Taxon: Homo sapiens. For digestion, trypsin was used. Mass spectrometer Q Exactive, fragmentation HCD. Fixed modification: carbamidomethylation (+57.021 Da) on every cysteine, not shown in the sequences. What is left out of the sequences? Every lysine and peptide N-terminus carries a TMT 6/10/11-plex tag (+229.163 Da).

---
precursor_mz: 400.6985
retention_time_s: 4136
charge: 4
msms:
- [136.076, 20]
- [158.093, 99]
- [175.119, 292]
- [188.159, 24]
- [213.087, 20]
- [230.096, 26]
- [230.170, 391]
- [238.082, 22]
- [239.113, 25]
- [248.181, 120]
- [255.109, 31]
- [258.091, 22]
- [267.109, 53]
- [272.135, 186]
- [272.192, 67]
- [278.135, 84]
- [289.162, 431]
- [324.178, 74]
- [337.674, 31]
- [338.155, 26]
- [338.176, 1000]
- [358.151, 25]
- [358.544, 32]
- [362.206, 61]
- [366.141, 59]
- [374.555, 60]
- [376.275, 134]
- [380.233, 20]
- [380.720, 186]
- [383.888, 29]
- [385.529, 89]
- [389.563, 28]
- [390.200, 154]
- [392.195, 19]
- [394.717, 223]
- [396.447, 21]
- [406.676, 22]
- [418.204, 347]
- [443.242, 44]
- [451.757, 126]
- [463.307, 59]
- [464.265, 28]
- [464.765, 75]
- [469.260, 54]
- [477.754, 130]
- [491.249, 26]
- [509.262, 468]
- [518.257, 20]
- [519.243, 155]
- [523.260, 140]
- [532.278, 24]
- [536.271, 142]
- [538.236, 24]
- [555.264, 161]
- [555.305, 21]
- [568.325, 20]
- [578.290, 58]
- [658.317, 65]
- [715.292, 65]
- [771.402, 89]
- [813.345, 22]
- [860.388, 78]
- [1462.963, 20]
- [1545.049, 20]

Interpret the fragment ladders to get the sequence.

Precursor m/z 400.6985, charge 4+, neutral mass 1598.765 Da.

y ladder from the C-terminus, baseline water + proton = 19.018:
y1 175.119: +156.101 = R
y2 289.162: +114.043 = N
y3 418.204: +129.042 = E
y4 555.264: +137.060 = H
y5 715.292: +160.028 = C(+57.02)
Step from the last y ion to MH+: 884.48 = residues not identified by this step

b series, read from the N-terminus, beginning at a proton (1.007):
b1 390.200: +389.193 = C(+57.02) with the terminal +229.16
b2 519.243: +129.043 = E

From b 519.243, y 715.292 and the neutral mass: 366.24 = residues not identified by this step

Putting the steps together: CE<366.24>CHENR. This is not a full sequence.

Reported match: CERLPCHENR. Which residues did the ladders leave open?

- RLP: calculated 366.238, observed 366.24
The whole peptide comes to 1598.761 Da, against 1598.765 measured.

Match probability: 0.99
Assigned peaks: y(1) +R 175.119; y(2) +N 289.162; y(3) +E 418.204; y(4) +H 555.264; y(4)++ 278.135; y(5) +C 715.292; y(5)++ 358.151; y(6)++ +P 406.676; b(1) +C 390.200; b(2) +E 519.243; b(3)++ +R 338.176; b(4)++ +L 394.717; b(5)++ +P 443.242; b(6)++ +C 523.260; y(1)-NH3 158.093; y(2)-NH3 272.135; y(4)-NH3 538.236; b(3)-NH3 658.317; b(4)-NH3 771.402; a(1) 362.206; a(2) 491.249; internal PC-CO 230.096; internal HE-CO 239.113; internal PC 258.091; internal HE 267.109; intact tag 230.170